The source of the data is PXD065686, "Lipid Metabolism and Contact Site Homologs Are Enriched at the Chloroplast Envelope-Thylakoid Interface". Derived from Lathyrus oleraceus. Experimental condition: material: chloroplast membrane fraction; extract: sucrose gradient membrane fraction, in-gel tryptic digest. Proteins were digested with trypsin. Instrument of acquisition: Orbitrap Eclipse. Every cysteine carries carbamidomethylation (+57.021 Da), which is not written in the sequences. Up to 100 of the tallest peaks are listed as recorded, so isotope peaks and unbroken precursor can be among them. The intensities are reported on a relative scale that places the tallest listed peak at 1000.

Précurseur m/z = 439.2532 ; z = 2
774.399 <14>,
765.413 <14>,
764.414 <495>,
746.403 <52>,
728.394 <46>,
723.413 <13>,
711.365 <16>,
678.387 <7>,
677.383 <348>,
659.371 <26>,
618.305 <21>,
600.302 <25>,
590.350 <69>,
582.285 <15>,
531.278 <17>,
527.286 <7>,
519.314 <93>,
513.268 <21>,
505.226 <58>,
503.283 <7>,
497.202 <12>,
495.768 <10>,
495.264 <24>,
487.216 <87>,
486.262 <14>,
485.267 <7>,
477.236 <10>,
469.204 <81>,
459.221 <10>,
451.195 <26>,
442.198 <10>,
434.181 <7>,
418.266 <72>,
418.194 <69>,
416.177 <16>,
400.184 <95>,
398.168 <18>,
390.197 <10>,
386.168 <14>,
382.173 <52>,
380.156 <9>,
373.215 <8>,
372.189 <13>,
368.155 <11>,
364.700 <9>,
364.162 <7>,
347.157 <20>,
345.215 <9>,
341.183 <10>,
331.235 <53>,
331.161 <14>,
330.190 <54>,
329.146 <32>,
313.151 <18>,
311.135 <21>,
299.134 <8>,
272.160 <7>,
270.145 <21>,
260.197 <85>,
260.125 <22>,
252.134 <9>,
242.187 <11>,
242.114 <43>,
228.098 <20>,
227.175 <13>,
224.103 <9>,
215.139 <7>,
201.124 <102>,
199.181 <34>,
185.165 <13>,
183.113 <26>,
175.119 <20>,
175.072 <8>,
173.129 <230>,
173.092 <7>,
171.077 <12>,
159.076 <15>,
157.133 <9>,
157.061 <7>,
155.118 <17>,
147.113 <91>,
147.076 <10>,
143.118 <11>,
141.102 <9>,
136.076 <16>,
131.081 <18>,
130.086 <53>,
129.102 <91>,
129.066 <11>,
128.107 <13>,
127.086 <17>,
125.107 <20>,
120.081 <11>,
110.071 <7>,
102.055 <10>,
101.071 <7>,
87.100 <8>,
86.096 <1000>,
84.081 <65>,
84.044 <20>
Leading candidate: ISSATSAIK
Reliability: high
Competing matches: none found
PTMs: none
Precursor mass error: +0.2 ppm
Bond coverage: 8 of 8
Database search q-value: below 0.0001
Protein match: ArsA/GET3 Anion-transporting ATPase-like domain-containing protein (KIW84_064933, A0A9D4WDL9)
Residues: 264-272
Taxon: Pisum sativum
Stretches of unproven order: none
Ions assigned: imm. L/I 86.096; y8 764.414; y7 677.383; a2 173.129; b2 201.124; y5 519.314; y1 147.113; y1-H2O 129.102; y2 260.197; y4 418.266; y6 590.350; imm. K-NH3 84.081; y7-H2O(2+) 330.190; y1-NH3 130.086; y3 331.235; y8-H2O 746.403; int(SAT-H2O) 242.114; b2-H2O 183.113; y7-H2O 659.371; b7-H2O 600.302; int(SAT) 260.125; b3-H2O 270.145; b7 618.305; int(SSAT) 347.157; int(SA-CO) 131.081; int(SA) 159.076; y8 isotope 765.413; int(ATSA) 331.161; y2-H2O 242.187; int(SS-CO) 147.076; b4-H2O 341.183; int(SS) 175.072; imm. L/I isotope 87.100; y7 isotope 678.387; int(SAI) 272.160; int(SS-H2O) 157.061; int(AT) 173.092